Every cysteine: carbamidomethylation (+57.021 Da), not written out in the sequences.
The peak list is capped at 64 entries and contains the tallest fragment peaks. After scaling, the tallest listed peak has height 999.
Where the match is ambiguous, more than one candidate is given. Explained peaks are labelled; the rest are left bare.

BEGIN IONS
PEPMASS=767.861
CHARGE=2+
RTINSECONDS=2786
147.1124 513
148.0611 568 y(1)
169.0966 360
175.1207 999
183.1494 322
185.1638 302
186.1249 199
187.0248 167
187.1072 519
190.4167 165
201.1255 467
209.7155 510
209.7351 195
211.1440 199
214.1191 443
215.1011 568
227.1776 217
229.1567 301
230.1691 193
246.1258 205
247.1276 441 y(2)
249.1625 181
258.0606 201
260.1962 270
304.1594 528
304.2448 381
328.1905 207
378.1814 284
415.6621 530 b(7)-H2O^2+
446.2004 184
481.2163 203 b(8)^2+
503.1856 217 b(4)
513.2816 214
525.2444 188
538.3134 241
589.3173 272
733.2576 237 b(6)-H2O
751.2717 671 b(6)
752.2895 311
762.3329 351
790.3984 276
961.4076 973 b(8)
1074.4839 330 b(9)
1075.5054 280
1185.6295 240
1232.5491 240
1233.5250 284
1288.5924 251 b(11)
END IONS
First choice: HSDYM(ox)TPLLVDVE
Match probability: 0.99
Elemental formula: C67H103N15O24S | Calculated monoisotopic mass: 1533.7021 Da | Share of listed intensity explained: 27% | Backbone bonds with an ion: 6 of 12 | Source protein: Ciliary microtubule associated protein 1A (CIMAP1A, Q96PU9) | Protein positions: 242-254 | Species: Homo sapiens

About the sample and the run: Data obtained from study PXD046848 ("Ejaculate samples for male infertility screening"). The origin of the sample is Homo sapiens. The sample: material: spermatozoa; clinical group: healthy normozoospermic fertile. Cleavage enzyme: trypsin. Instrument used: Q Exactive HF.